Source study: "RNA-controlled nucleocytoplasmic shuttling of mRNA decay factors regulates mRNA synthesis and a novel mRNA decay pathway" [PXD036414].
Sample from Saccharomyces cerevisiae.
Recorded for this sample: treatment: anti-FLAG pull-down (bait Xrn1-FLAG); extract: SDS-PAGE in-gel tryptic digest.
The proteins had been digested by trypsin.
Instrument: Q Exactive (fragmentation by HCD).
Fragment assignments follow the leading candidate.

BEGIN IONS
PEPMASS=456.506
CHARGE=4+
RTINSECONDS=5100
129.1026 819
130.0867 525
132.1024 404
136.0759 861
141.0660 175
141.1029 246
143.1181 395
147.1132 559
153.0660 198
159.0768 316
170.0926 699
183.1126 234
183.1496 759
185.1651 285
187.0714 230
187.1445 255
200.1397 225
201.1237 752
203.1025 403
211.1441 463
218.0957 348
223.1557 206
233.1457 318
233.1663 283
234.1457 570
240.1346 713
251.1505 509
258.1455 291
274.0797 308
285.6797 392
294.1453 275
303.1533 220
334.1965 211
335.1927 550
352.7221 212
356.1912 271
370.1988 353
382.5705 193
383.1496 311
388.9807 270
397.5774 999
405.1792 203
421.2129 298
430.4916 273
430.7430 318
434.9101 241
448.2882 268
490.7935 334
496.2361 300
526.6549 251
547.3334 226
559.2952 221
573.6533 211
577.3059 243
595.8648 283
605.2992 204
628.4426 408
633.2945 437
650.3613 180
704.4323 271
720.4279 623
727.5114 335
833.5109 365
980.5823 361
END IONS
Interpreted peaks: 147.1132 y1 | 234.1457 y2 | 335.1927 y3 | 720.4279 y6 | 833.5109 y7 | 980.5823 y8 | 490.7935 y8²⁺ | 547.3334 y9²⁺ | 595.8648 y10²⁺ | 397.5774 y10³⁺ | 383.1496 b3 | 496.2361 b4 | 633.2945 b5 | 129.1026 y1-H2O | 130.0867 y1-NH3 | 218.0957 a2 | 605.2992 a5
Sequence: NMHLHPLFLSK(cam)ITSK
P(correct): 70%